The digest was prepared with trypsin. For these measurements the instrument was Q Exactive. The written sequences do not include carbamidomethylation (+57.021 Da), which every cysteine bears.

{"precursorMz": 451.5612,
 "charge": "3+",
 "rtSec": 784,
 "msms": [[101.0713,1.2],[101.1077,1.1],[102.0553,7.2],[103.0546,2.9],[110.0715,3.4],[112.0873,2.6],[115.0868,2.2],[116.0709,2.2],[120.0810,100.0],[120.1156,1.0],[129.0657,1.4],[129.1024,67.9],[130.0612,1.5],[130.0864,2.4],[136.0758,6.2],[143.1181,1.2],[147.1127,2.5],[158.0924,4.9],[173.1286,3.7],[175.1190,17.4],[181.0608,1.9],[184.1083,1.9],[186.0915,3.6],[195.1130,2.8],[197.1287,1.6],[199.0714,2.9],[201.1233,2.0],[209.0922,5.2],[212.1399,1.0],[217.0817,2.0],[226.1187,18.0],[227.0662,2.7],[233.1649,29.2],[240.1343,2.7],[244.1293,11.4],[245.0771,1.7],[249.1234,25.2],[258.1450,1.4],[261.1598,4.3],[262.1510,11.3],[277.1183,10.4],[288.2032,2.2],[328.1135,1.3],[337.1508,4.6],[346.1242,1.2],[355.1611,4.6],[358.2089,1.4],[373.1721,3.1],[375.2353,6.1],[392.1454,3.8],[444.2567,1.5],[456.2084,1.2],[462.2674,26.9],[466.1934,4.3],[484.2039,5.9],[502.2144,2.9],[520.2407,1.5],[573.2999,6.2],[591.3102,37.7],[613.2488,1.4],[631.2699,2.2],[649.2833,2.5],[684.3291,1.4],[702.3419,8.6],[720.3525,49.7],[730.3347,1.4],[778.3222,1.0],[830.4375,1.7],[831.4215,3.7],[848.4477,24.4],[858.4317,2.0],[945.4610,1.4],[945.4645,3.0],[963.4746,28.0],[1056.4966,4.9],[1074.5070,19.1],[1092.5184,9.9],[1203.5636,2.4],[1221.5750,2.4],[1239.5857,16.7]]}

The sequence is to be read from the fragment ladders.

Since the precursor at m/z 451.5612 has charge 3+, its neutral mass is 1351.662 Da.

y-ion ladder, read starting at the C-terminus, from H2O plus a proton (19.018):
y1 175.1190: +156.1012 = R
y2 262.1510: +87.0320 = S
y3 375.2353: +113.0843 = L/I
y4 462.2674: +87.0321 = S
y5 591.3102: +129.0428 = E
y6 720.3525: +129.0423 = E
y7 848.4477: +128.0952 = K
y8 963.4746: +115.0269 = D
y9 1092.5184: +129.0438 = E
y10 1239.5857: +147.0673 = F
Last y ion to whole peptide (MH+): 113.08 = L/I

Assigned peptide IFEDKEESLSR, theoretical mass 1351.662 Da. The ladders do not distinguish L from I.

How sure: 99%
Matched peaks: 175.1190 y_1 | 262.1510 y_2 | 375.2353 y_3 | 462.2674 y_4 | 591.3102 y_5 | 720.3525 y_6 | 848.4477 y_7 | 963.4746 y_8 | 1092.5184 y_9 | 1239.5857 y_10 | 261.1598 b_2 | 158.0924 y_1-NH3 | 358.2089 y_3-NH3 | 444.2567 y_4-H2O | 573.2999 y_5-H2O | 702.3419 y_6-H2O | 830.4375 y_7-H2O | 831.4215 y_7-NH3 | 945.4645 y_8-H2O | 1221.5750 y_10-H2O | 373.1721 b_6-NH3++ | 1074.5070 b_9-NH3 | 233.1649 a_2 | 173.1286 SL-CO internal | 199.0714 ES-H2O internal | 201.1233 SL internal | 217.0817 ES internal | 227.0662 ED-H2O internal | 240.1343 KE-H2O internal | 244.1293 DK internal | 245.0771 ED internal | 249.1234 FE-CO internal | 258.1450 KE internal | 277.1183 FE internal | 328.1135 EES-H2O internal | 346.1242 EES internal | 392.1454 FED internal | 502.2144 EDKE internal | 520.2407 FEDK internal | 101.1077 imm K | 102.0553 imm E | 112.0873 imm R-NH3 | 120.0810 imm F